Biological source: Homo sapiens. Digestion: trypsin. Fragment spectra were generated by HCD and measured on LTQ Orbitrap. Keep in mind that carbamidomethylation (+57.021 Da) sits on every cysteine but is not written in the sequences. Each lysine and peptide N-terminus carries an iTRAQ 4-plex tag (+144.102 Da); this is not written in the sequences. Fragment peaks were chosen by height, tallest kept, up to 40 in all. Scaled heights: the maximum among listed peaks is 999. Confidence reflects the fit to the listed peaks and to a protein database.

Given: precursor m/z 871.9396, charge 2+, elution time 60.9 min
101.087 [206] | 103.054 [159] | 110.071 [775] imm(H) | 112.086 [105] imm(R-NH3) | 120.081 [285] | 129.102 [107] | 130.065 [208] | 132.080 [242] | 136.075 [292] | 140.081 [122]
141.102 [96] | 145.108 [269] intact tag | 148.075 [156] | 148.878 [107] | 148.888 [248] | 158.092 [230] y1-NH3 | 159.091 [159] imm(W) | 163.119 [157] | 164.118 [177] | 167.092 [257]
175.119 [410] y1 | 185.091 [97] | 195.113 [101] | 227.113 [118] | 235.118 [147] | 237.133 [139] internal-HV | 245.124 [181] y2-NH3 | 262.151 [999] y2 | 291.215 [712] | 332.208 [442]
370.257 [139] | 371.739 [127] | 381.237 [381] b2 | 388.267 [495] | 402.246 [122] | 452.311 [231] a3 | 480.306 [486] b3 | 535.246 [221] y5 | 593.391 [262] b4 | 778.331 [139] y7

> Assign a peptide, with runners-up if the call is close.
VHVLWWNESADSR - 99%